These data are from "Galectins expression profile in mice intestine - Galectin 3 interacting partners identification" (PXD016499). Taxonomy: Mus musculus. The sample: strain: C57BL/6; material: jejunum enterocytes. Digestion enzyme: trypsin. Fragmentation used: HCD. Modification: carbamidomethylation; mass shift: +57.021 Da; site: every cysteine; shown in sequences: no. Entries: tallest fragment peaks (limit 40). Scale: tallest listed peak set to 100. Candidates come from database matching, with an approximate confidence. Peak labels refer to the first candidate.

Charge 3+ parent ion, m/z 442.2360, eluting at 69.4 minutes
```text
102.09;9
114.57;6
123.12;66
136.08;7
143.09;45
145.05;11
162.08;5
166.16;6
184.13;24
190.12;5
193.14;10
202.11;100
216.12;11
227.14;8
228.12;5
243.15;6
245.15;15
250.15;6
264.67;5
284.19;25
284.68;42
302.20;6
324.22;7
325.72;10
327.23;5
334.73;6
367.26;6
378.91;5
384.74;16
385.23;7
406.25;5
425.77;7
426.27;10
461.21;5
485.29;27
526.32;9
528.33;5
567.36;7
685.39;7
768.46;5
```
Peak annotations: none made
Proposed sequence: none found
Observed mass: 1323.686 Da